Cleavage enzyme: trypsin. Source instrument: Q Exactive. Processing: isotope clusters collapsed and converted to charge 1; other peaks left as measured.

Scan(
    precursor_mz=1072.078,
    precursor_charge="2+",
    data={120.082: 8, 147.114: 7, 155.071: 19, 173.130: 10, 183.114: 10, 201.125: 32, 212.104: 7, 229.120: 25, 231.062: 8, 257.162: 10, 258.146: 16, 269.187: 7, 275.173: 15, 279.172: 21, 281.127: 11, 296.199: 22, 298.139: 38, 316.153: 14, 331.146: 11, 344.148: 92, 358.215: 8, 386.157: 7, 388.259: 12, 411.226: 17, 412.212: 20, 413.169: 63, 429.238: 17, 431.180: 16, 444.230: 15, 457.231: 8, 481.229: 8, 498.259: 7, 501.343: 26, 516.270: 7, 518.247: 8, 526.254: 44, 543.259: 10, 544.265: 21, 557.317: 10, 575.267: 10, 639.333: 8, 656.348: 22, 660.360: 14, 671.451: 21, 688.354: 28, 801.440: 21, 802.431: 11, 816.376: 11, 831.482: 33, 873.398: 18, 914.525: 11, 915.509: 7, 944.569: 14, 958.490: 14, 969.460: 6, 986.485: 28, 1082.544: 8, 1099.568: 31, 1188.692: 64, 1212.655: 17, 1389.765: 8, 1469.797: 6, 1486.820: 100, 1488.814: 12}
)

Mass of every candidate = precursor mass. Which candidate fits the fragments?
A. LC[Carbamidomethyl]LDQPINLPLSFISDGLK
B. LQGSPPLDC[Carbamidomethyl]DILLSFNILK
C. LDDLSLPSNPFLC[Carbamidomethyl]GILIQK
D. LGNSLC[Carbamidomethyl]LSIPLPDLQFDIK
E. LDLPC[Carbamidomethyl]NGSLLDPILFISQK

C (LDDLSLPSNPFLC[Carbamidomethyl]GILIQK). For the b and y ions, the match counts are 1 for A, 1 for B, 14 for C, 2 for D and 3 for E.

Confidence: 99%
Explained peaks:
imm. F	120.082
y1	147.114
a2	201.125
int. NP	212.104
b2	229.120
int. DD	231.062
y2-18	257.162
y2-17	258.146
y2	275.173
a3	316.153
int. LC[Carbamidomethyl]G	331.146
b3	344.148
int. PFL	358.215
y3	388.259
a4	429.238
int. DDLS	431.180
int. LC[Carbamidomethyl]GI	444.230
b4	457.231
y4	501.343
a5	516.270
int. PFLC[Carbamidomethyl]	518.247
b5-18	526.254
int. PSNPF	543.259
b5	544.265
int. PFLC[Carbamidomethyl]G	575.267
int. PSNPFL	656.348
y6	671.451
int. PFLC[Carbamidomethyl]GI	688.354
y7	831.482
y8	944.569
y10	1188.692
y12	1389.765
y13-17	1469.797
y13	1486.820